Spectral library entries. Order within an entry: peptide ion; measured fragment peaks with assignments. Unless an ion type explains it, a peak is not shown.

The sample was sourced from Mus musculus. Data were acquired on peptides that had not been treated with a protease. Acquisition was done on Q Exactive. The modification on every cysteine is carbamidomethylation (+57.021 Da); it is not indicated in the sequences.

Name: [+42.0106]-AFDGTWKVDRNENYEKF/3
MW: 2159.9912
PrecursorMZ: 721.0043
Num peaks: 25
114.05 7 b1
120.08 100 immonium F
136.08 13 immonium Y
159.09 12 immonium W
166.09 15 y1
235.11 5 FD-CO internal
261.12 10 b2
263.10 20 FD internal
277.15 5 y2-NH3
294.18 19 y2
320.12 6 FDG internal
376.15 6 b3
433.17 5 b4
516.21 5 b5-H2O
1200.58 5 b10-H2O
1627.78 8 y12
1767.83 9 y14-H2O
1785.85 30 y14
1867.83 14 b15
1882.86 12 y15-H2O
1900.88 25 y15
1995.92 5 b16
2029.93 10 y16-H2O
2047.95 28 y16
2160.99 45 precursor
Probability correct: 0.99

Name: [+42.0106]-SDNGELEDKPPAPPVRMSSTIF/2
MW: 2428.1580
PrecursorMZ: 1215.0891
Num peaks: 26
230.08 1 DN internal
244.13 2 DK internal
359.12 2 b3
399.11 4 b4-NH3
416.14 7 b4
486.26 1 LEDK internal
527.17 2 b5-H2O
528.16 5 b5-NH3
545.18 9 b5
641.24 2 b6-NH3
658.26 4 b6
787.30 1 b7
1093.04 2 y20²⁺
1116.58 1 y10-H2O
1134.59 15 y10
1295.56 2 b12
1302.69 5 y12
1381.72 1 y13-H2O
1399.74 41 y13
1527.83 11 y14
1771.90 2 y16
2132.99 2 b20-H2O
2246.04 2 b21-H2O
2264.08 5 b21
2300.11 1 y21
2429.16 100 precursor
Probability correct: 0.99

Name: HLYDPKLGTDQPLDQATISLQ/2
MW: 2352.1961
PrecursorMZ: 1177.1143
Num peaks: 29
110.07 17 immonium H
130.05 5 y1-NH3
147.08 14 y1
223.15 18 a2
251.15 42 b2
260.16 6 y2
326.17 6 PLD internal
396.20 10 b3-H2O
414.21 7 b3
454.23 5 DQPL internal
511.23 4 b4-H2O
529.24 100 b4
612.33 5 PKLGTD internal
797.40 6 b14²⁺
849.46 4 b7-H2O
867.46 5 b7
1140.56 14 b10
1268.62 17 b11
1593.79 9 b14
1721.84 10 b15
1792.90 12 b16
1824.96 32 y17
1875.92 24 b17-H2O
1893.93 13 b17
1989.00 18 b18-H2O
2007.02 13 b18
2076.03 14 b19-H2O
2094.06 10 b19
2189.11 13 b20-H2O
Probability correct: 0.90